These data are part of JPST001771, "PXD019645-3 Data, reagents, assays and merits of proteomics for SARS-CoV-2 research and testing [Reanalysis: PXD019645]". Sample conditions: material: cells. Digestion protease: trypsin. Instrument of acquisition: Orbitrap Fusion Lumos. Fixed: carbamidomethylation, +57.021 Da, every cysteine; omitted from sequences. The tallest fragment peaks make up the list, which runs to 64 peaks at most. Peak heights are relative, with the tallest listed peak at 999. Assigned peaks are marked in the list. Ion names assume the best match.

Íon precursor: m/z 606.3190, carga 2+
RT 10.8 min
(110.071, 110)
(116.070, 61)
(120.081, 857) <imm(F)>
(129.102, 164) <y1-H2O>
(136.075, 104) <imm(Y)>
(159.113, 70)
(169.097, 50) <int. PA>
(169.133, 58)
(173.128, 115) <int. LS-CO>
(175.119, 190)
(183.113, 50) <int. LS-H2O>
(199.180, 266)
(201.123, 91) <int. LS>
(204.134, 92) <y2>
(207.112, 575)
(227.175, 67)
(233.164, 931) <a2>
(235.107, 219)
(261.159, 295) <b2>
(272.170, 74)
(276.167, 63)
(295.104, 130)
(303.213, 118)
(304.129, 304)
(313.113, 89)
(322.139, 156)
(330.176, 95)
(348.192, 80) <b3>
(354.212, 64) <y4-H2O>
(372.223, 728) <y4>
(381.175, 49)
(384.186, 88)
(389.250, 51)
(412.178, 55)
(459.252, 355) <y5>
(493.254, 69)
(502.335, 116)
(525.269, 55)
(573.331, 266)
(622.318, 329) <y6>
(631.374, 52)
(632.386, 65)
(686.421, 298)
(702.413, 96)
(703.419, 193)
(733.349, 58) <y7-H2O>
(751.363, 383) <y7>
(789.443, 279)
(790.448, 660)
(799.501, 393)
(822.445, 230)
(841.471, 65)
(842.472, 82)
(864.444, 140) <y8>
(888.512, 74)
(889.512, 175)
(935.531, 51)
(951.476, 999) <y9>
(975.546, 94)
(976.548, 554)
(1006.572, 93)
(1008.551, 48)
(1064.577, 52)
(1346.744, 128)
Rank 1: FLSLEYSPAGK - 0.99
Chemical formula: C57H86N12O17
Calculated mass: 1210.6234 Da
Precursor mass error: +0.0 ppm
Share of listed intensity explained: 45%
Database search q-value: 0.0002
Order not fixed by the main ion series: F1-L2, P8-A9, G10-K11